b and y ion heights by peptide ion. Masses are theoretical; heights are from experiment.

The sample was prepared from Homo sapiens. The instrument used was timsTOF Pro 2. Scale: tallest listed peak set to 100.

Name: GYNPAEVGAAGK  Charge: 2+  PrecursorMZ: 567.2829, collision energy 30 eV
403.230 = 100 (y5)
631.341 = 89 (y7)
702.378 = 76 (y8)
799.431 = 85 (y9)
913.474 = 79 (y10)

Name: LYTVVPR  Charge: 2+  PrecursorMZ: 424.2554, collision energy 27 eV
371.240 = 82 (y3)
378.202 = 92 (b3)
470.309 = 88 (y4)
571.356 = 100 (y5)
734.420 = 56 (y6)

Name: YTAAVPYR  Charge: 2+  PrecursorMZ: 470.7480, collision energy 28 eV
265.118 = 10 (b2)
336.155 = 19 (b3)
338.182 = 11 (y2)
407.193 = 10 (b4)
435.235 = 28 (y3)
534.303 = 34 (y4)
605.341 = 30 (y5)
676.378 = 100 (y6)
777.425 = 21 (y7)

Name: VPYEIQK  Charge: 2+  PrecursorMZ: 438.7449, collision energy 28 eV
275.171 = 84 (y2)
388.255 = 100 (y3)
517.298 = 88 (y4)
602.318 = 72 (b5)
680.361 = 65 (y5)
777.414 = 71 (y6)

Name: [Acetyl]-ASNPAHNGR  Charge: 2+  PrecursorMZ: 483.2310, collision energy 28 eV
483.220 = 85 (b5)
483.242 = 100 (y4)
651.332 = 76 (y6)
765.375 = 79 (y7)
852.407 = 64 (y8)

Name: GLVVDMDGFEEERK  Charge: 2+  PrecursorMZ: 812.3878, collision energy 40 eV
270.181 = 68 (b3)
369.250 = 100 (b4)
484.277 = 9 (b5)
561.299 = 58 (y4)
690.342 = 57 (y5)
730.344 = 37 (b7)
787.365 = 13 (b8)
837.410 = 24 (y6)
894.432 = 14 (y7)
1009.458 = 37 (y8)
1140.499 = 37 (y9)
1255.526 = 50 (y10)
1321.562 = 13 (b12)
1354.594 = 42 (y11)
1453.663 = 26 (y12)

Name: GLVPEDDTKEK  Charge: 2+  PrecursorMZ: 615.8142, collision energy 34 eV
270.181 = 54 (b3)
505.298 = 34 (y4)
735.352 = 34 (y6)
864.395 = 24 (y7)
961.447 = 100 (y8)
1060.516 = 45 (y9)
1084.516 = 37 (b10)

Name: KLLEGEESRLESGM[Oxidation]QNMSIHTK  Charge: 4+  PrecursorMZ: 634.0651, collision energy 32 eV
498.303 = 67 (y4)
541.334 = 37 (b5)
585.336 = 65 (y5)
670.377 = 54 (b6)
714.870 = 60 (b13²⁺)
716.376 = 42 (y6)
788.388 = 100 (b14²⁺)
830.419 = 42 (y7)
958.477 = 64 (y8)

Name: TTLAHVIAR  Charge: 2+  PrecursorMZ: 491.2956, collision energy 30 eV
246.156 = 75 (y2)
359.240 = 31 (y3)
458.309 = 80 (y4)
595.367 = 75 (y5)
623.351 = 34 (b6)
666.405 = 100 (y6)
779.489 = 59 (y7)

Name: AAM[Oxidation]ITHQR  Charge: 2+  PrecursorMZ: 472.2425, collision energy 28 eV
303.178 = 77 (y2)
403.201 = 65 (b4)
440.236 = 66 (y3)
541.284 = 80 (y4)
641.308 = 100 (b6)
654.368 = 75 (y5)
769.366 = 54 (b7)
801.404 = 57 (y6)

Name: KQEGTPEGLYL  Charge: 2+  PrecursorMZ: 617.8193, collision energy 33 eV
295.165 = 100 (y2)
386.203 = 69 (b3)
544.273 = 75 (b5)
594.313 = 48 (y5)
691.366 = 42 (y6)
770.368 = 98 (b7)
792.414 = 65 (y7)
827.389 = 83 (b8)
940.473 = 73 (b9)
1103.537 = 45 (b10)

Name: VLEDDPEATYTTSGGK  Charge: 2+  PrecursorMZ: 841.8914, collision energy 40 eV
342.202 = 48 (b3)
348.188 = 42 (y4)
449.235 = 49 (y5)
457.229 = 51 (b4)
550.283 = 56 (y6)
572.256 = 100 (b5)
713.346 = 32 (y7)
798.352 = 49 (b7)
814.394 = 32 (y8)
869.389 = 26 (b8)
885.431 = 46 (y9)
970.436 = 28 (b9)
1014.474 = 27 (y10)
1111.527 = 62 (y11)
1133.500 = 40 (b10)
1226.554 = 48 (y12)
1341.580 = 46 (y13)
1470.623 = 50 (y14)